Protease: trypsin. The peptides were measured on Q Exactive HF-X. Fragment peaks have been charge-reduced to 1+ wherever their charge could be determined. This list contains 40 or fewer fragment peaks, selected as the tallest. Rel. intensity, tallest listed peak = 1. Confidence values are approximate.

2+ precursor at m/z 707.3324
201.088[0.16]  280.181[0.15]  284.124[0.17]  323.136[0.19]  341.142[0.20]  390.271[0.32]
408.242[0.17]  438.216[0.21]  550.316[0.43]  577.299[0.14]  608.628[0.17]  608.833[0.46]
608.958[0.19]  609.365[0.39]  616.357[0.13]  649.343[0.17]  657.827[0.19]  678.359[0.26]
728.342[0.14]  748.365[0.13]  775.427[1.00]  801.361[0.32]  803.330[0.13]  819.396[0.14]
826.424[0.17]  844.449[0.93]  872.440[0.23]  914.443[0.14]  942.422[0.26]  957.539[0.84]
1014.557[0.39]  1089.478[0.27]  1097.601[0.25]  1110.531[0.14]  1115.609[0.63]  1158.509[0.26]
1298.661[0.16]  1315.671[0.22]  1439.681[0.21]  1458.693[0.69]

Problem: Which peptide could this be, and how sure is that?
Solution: EATGLS[Phospho]PQAAQEK[Label:2H(4)]
Reliability: 99%

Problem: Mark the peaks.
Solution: b2 (201.09), y2 (280.18), b3-H2O (284.12), b4-H2O (341.14), y3 (408.24), y5 (550.32), y7 (775.43), y8-H3PO4 (844.45), y8 (942.42), y9-H3PO4 (957.54), y10-H3PO4 (1014.56), y11-H3PO4 (1115.61)

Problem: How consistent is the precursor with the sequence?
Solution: Error in ppm: +1.1 (calculated m/z 707.3316).

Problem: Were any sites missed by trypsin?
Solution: No.